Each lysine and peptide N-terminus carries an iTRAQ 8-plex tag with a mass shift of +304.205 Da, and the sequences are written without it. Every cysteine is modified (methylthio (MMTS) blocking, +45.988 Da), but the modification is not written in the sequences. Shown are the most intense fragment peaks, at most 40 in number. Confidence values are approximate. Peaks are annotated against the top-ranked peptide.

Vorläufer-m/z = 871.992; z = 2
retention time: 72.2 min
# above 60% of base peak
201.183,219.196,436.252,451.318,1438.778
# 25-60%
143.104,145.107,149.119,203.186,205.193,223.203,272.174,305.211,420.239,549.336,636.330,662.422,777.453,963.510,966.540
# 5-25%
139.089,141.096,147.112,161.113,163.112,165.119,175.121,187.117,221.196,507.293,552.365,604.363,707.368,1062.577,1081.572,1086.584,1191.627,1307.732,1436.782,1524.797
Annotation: intact tag (305.21); b1 (436.25); y1 (451.32); b2 (549.34); y2 (552.37); b3 (662.42); b4 (777.45); b6 (963.51); y6 (966.54); b7 (1062.58); y7 (1081.57); b8 (1191.63); y9 (1307.73)
Shortlist:
1) MLIDGEVETK, probability 99%
Mods: only the fixed ones; Monoisotopic mass: 1741.9745 Da; Matched intensity: 36%; Measured neutral mass: 1741.969 Da; Order not fixed by the main ion series: G5-E6

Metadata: Organisms in this study: Lupinus albus and Lupinus mutabilis. The sample: material: embryonic axes; time: 96 h in vitro culture; medium: Heller medium. Proteolysis was carried out with trypsin. The data come from Q Exactive.